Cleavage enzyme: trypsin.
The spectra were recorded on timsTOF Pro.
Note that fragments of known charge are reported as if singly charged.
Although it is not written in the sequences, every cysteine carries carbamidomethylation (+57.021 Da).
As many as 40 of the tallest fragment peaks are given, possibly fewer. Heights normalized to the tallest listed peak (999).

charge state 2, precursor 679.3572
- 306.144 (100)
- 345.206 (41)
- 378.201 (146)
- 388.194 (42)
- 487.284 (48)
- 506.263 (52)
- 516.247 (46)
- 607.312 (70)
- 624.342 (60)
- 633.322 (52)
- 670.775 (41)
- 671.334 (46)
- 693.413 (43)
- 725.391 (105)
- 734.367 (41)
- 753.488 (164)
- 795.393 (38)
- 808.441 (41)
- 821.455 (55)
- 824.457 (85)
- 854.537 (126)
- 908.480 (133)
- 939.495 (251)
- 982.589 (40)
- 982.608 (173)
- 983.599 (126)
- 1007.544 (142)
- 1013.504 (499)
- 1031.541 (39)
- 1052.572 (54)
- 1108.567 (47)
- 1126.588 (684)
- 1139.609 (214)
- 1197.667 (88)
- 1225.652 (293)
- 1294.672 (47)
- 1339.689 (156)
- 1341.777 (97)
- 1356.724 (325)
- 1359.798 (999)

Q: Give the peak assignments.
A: 1126.588: b11, 1013.504: b10, 1225.652: b12, 939.495: y9, 1139.609: y11, 725.391: y7, 306.144: b3, 1197.667: a12, 824.457: y8, 607.312: y6-NH3, 624.342: y6, 1052.572: y10, 633.322: b6, 487.284: y5, 1108.567: b11-H2O, 516.247: b5-H2O, 734.367: b7

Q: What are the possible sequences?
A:
- FASLDVTHAALVN (99%)

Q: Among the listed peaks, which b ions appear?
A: b3, b6, b7, b10, b11 and b12.

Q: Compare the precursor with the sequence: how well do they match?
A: Taking 679.3592 as the calculated m/z, the error equals -2.9 ppm.